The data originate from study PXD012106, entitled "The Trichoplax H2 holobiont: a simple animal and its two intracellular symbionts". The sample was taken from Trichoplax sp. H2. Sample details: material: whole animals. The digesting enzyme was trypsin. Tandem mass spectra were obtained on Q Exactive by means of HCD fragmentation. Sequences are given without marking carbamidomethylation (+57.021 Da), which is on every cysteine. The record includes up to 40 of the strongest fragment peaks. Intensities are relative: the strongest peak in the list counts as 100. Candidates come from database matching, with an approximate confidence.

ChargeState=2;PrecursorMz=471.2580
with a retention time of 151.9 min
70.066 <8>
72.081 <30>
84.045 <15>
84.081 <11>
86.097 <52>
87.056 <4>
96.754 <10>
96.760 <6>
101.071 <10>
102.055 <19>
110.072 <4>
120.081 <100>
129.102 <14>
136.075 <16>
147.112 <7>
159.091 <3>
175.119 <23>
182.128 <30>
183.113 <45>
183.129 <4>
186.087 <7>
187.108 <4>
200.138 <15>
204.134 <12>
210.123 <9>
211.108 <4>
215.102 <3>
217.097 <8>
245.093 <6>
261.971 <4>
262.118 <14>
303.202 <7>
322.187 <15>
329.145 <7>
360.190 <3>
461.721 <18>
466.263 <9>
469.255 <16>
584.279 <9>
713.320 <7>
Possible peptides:
  FNLTYVGK (prob. 99%)
Modified residues: none | Calculated monoisotopic mass: 940.5018 Da | Backbone bonds with an ion: 5 of 7 | Protein match: threonine--tRNA ligase (TRIADDRAFT_50865, B3S7Z1) | Position in protein: 530-537 | Stretches of unproven order: F1-N2, L3-T4
Fragment assignments: 147.112 = y1 +K; 204.134 = y2 +G; 303.202 = y3 +V; 466.263 = y4 +Y; 262.118 = b2 +FN; 129.102 = y1-H2O; 187.108 = y2-NH3; 245.093 = b2-NH3; 72.081 = immonium V; 84.081 = immonium K-NH3; 86.097 = immonium L/I; 87.056 = immonium N; 120.081 = immonium F; 136.075 = immonium Y